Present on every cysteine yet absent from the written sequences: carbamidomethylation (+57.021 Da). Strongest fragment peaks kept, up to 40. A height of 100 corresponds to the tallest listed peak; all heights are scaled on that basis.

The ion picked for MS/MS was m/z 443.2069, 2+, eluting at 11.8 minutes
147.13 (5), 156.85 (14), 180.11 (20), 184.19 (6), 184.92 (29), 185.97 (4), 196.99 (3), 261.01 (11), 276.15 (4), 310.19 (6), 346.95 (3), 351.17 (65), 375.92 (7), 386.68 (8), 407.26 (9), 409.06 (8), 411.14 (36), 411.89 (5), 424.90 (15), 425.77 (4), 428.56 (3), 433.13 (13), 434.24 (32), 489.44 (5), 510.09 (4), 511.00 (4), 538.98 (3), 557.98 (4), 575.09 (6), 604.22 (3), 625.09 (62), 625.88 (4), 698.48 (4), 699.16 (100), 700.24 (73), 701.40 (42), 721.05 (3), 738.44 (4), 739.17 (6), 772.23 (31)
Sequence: LM[+15.9949]DYAEK (prob. 99%)
Mods: oxidation on M2 | Elemental formula: C38H60N8O14S | Precursor mass error: +4.8 ppm | Share of listed intensity explained: 27% | Neutral mass: 884.399 Da | Order not shown by the fragments: none
Fragment assignments:
147.13 5 y1
156.85 14 n/a
180.11 20 n/a
184.19 6 n/a
184.92 29 n/a
185.97 4 n/a
196.99 3 n/a
261.01 11 b2
276.15 4 y2
310.19 6 n/a
346.95 3 y3
351.17 65 n/a
375.92 7 b3
386.68 8 y6^2
407.26 9 n/a
409.06 8 n/a
411.14 36 n/a
411.89 5 n/a
424.90 15 n/a
425.77 4 n/a
428.56 3 n/a
433.13 13 n/a
434.24 32 p-18^2
489.44 5 n/a
510.09 4 y4
511.00 4 n/a
538.98 3 b4
557.98 4 n/a
575.09 6 n/a
604.22 3 n/a
625.09 62 y5
625.88 4 n/a
698.48 4 n/a
699.16 100 n/a
700.24 73 n/a
701.40 42 n/a
721.05 3 b6-18
738.44 4 n/a
739.17 6 b6
772.23 31 y6

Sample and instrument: The protein sample was treated with trypsin for digestion. The measurements used LTQ Orbitrap as the mass spectrometer and CID for fragmentation. The fragment scans are low resolution (about ±0.5 m/z).